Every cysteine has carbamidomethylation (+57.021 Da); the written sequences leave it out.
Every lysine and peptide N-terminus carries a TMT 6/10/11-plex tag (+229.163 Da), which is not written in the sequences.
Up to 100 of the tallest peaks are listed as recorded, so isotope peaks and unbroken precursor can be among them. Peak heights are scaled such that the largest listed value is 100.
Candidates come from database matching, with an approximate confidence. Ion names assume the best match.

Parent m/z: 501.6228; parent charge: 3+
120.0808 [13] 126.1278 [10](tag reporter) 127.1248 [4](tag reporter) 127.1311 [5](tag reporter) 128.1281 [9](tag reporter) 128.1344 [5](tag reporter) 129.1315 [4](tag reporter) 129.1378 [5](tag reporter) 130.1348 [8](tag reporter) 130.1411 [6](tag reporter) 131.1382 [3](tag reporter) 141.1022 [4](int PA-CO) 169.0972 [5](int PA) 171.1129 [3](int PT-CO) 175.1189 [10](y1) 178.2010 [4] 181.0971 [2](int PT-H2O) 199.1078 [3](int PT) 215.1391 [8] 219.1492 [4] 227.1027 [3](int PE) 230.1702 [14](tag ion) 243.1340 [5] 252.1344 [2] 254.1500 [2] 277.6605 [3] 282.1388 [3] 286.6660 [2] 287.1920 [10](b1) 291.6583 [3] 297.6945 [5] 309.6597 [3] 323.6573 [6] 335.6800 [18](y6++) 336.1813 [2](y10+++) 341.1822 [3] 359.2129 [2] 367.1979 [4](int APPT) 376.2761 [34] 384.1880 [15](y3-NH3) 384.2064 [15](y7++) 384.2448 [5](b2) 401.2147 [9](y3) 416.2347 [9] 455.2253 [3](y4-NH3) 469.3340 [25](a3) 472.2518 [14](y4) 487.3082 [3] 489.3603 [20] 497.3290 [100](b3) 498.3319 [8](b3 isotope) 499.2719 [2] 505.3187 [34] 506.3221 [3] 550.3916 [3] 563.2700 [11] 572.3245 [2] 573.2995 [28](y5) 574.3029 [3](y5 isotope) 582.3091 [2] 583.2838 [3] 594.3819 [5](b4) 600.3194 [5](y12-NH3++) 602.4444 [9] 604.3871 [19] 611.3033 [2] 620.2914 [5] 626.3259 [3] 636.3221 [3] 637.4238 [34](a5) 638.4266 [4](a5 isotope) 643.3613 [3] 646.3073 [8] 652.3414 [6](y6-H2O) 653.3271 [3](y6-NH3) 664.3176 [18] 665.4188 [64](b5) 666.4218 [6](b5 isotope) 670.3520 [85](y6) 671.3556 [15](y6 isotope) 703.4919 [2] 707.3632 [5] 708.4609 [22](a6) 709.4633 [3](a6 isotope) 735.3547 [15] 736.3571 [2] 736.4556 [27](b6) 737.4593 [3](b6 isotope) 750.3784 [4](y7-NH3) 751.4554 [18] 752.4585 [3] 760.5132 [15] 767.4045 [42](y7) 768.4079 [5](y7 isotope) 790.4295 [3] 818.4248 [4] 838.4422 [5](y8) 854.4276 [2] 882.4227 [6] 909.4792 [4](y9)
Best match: GPLPAAPPTAPER
Confidence in the match: 0.99
Molecular formula: C65[13C]4H112N17[15N]O19
Error: +0.7 ppm
Backbone bonds with an ion: 11 of 12
Protein match: Reticulon-4 (Rtn4, Q99P72)
Protein positions: 90-102
Species: Mus musculus

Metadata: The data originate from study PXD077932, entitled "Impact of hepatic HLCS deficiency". The sample is from Mus musculus. Sample details: run type: fraction series; material: liver; genotype: Hlcs floxed; time: 24 h fasted; tmt mix: eGFP-injected control and iCre-injected Hlcs liver knockout; fraction: 15. Proteolysis was carried out with trypsin. Recorded with HCD fragmentation (instrument: Orbitrap Fusion Lumos).